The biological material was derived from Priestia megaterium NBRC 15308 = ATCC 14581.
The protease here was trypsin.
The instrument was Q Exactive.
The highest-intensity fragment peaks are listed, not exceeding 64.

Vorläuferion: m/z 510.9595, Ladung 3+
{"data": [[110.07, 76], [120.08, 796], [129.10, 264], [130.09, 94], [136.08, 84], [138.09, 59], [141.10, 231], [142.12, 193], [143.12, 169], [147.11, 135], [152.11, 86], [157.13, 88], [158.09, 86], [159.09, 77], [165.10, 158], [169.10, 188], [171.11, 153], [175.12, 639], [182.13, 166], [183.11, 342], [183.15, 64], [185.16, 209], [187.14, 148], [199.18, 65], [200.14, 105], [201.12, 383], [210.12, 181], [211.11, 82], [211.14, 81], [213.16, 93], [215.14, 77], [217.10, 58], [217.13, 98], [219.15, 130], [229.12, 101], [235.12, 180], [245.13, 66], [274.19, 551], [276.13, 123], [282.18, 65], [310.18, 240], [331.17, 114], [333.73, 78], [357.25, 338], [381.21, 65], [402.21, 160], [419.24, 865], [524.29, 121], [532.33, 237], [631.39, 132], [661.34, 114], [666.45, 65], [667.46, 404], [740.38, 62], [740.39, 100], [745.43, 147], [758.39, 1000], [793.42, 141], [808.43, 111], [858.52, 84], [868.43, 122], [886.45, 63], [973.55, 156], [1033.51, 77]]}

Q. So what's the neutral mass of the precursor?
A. The expression (m/z − 1.00728) × 3 evaluates to 1529.857 Da.

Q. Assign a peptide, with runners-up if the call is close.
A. LTTNKDINVIPFR, 99%

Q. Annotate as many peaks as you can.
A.
y1 175.12
y3 419.24
y3^2 210.12
y4 532.33
y5 631.39
y6 745.43
y7 858.52
y8 973.55
b2 215.14
y1-NH3 158.09
y3-NH3 402.21
a2 187.14
imm. F 120.08
Likely co-fragmented peptide: EVVAVFQPHTFTR/3 at m/z 510.94, with b2 229.12, y4 524.29, y5 661.34, y6 758.39, y7 886.45